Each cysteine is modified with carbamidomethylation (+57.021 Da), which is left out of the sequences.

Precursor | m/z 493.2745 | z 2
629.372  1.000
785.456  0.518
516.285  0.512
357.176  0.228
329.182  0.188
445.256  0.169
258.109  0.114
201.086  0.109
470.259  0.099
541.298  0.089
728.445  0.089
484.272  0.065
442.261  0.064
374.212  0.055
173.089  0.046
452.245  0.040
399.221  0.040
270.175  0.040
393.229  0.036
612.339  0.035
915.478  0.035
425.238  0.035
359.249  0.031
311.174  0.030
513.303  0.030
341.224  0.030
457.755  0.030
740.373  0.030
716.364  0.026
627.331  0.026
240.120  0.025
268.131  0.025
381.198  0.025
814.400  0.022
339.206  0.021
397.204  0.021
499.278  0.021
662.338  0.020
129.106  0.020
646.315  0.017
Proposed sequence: AEGVLAAQAR
Confidence: almost certain
Chemical formula: C41H72N14O14 | Cleavages seen: 7 of 9 | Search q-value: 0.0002 | From protein: Laminin subunit beta-2 (Lamb2, Q61292) | Location: 1722-1731 | Protein's organism: Mus musculus | Observed mass: 984.534 Da | Stretches of unproven order: Q8-R10
Fragment ions:
* 173.09 = a2
* 201.09 = b2
* 258.11 = b3
* 329.18 = a4
* 357.18 = b4
* 374.21 = y3
* 393.23 = y8^2
* 399.22 = internal EGVL
* 445.26 = y4
* 452.25 = b5-H2O
* 457.76 = y9^2
* 470.26 = b5
* 484.27 = prec-H2O^2
* 513.30 = a6
* 516.29 = y5
* 541.30 = b6
* 612.34 = b7
* 629.37 = y6
* 728.45 = y7
* 785.46 = y8

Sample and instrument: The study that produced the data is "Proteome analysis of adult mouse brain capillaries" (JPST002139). Taxon: Mus musculus. Brain capillary fractions isolated from single mouse brains and whole brain lysates; trypsin digestion with phase transfer surfactant; nanoLC on TripleTOF, information-dependent acquisition (IDA) and DIA/SWATH for quantification. Experimental condition: time: adult. Enzymatic digestion was performed using trypsin. Recorded on TripleTOF 5600.